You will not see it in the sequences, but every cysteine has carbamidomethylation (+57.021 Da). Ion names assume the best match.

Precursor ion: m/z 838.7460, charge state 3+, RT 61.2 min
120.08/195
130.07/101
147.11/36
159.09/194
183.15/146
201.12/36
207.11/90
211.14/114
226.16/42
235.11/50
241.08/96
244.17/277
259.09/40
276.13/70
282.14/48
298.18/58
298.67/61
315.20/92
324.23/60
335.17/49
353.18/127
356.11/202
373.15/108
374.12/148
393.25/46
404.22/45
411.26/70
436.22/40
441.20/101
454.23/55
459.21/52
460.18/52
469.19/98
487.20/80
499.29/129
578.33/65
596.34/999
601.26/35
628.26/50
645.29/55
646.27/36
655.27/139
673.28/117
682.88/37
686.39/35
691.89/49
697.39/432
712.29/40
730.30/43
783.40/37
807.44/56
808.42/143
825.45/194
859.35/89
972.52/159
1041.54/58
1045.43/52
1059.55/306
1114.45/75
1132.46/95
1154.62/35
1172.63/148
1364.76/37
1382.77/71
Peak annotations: y1+ 147.11; y2+ 244.17; y3+ 315.20; y5+ 499.29; y6+ 596.34; y6++ 298.67; y7+ 697.39; y8+ 825.45; y9+ 972.52; y10+ 1059.55; y11+ 1172.63; y13+ 1382.77; y13++ 691.89; b2+ 259.09; b3+ 374.12; b4+ 487.20; b5+ 673.28; b6+ 730.30; b7+ 859.35; b8+ 1045.43; b9+ 1132.46; y2-H2O+ 226.16; y3-NH3+ 298.18; y6-H2O+ 578.33; y8-H2O+ 807.44; y8-NH3+ 808.42; y8-H2O++ 404.22; y10-H2O+ 1041.54; y11-H2O+ 1154.62; y13-H2O+ 1364.76; y13-H2O++ 682.88; b2-H2O+ 241.08; b3-H2O+ 356.11; b4-H2O+ 469.19; b5-H2O+ 655.27; b6-H2O+ 712.29; b9-H2O+ 1114.45; a4+ 459.21; a5+ 645.29; internal PI-CO 183.15; internal LS 201.12; internal SF-CO 207.11; internal PI 211.14; internal SF 235.11; internal FQ 276.13; internal PPS 282.14; internal PIL 324.23; internal PPSA 353.18; internal WGE 373.15; internal SPIL 411.26; internal GEWS 460.18; internal PILSFQ 686.39; immonium F 120.08; immonium W 159.09
Plausible peptides: {"EEDLWGEWSPILSFQTPPSAPK": "confident"}
Mods: none | Protein match: Interleukin-27 receptor subunit alpha (IL27RA, Q6UWB1) | Location: 213-234 | Order taken from the database: P10-I11, P18-S19

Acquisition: Derived from Homo sapiens. Proteolysis was carried out with trypsin. Ions fragmented via HCD.